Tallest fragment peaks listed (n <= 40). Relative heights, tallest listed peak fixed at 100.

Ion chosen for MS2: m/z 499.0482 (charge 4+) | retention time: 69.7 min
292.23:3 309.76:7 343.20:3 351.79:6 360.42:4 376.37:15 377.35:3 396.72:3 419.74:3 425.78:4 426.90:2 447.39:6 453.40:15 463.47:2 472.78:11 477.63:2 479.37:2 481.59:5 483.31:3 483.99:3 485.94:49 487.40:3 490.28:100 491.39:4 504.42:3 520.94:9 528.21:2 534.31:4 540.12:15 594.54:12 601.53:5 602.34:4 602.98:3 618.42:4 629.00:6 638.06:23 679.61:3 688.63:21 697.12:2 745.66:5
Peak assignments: 376.37 [y1]; 504.42 [y2]; 618.42 [y3]; 520.94 [b5^2+]; 594.54 [b6^2+]; 638.06 [b7^2+]; 688.63 [b8^2+]; 377.35 [y1 isotope]
Candidate: [TMT6plex]-QK[TMT6plex]PLDFSTNQK[TMT6plex] (prob. 99%)
Modified residues: a TMT 6/10/11-plex tag on the N-terminus, a TMT 6/10/11-plex tag on K2 and a TMT 6/10/11-plex tag on K11
Chemical formula: C81[13C]12H152N19[15N]3O25
Matched intensity: 24%
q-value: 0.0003
From protein: WD repeat and HMG-box DNA-binding protein 1 (WDHD1, O75717)
Protein positions: 1110-1120
Organism: Homo sapiens
Order taken from the database: Q1-D5

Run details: Taxonomy: Homo sapiens. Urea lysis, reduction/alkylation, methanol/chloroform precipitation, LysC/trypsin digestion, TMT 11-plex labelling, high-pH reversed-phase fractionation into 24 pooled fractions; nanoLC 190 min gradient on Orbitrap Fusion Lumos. Sample conditions: run type: fraction series; strain: Jurkat; material: cells; health: T-cell acute lymphoblastic leukemia cell line; time: 4 hours; tmt channels: vehicle (DMSO) x3, ALV1 1 µM, ALV2 1 µM; fraction: 20. Enzyme used for proteolysis: trypsin. Acquisition details: instrument Orbitrap Fusion Lumos, fragmentation CID. Fragment m/z values are accurate only to about 0.5.